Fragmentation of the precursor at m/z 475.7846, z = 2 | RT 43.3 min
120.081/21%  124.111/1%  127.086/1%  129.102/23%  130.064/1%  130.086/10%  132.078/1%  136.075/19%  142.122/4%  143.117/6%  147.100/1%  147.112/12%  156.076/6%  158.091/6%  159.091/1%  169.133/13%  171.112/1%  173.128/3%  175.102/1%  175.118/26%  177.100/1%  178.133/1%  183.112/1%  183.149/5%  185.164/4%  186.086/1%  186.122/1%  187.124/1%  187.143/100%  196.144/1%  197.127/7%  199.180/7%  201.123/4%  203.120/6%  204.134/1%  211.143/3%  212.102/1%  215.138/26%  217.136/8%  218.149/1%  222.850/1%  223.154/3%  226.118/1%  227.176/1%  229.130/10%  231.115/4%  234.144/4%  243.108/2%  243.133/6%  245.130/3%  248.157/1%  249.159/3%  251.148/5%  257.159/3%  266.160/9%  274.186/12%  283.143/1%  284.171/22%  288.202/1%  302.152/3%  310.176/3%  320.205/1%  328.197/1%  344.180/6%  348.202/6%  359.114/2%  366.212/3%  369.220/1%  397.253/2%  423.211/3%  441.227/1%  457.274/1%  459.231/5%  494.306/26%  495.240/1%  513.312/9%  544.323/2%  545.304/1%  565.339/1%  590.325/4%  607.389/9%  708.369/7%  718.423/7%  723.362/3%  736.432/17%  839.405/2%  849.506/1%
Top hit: TLELPLHK (0.99)
Formula: C44H75N11O12
Bond coverage: 6 of 7
Source protein: U3 small nucleolar RNA-associated protein 14 homolog A (Utp14a, Q640M1)
Residues: 115-122
Explained peaks:
- y1, 147.112
- y2, 284.171
- y3, 397.253
- y4, 494.306
- y5, 607.389
- y6, 736.432
- b2, 215.138
- b3, 344.180
- y1-H2O, 129.102
- y1-NH3, 130.086
- y2-H2O, 266.160
- y6-H2O, 718.423
- b2-H2O, 197.127
- a2, 187.143
- int(LP-CO), 183.149
- int(LP), 211.143
- int(LH-CO), 223.154
- int(LE), 243.133
- int(LH), 251.148
- int(PLH), 348.202

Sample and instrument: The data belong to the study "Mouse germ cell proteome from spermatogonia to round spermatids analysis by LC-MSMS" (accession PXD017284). Species: Mus musculus. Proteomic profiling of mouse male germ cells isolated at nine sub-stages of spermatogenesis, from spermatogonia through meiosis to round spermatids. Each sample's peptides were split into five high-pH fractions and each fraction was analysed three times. Experimental condition: material: male germ cells; fraction: fraction 3. Digestion enzyme: trypsin. Instrument: Q Exactive HF, HCD.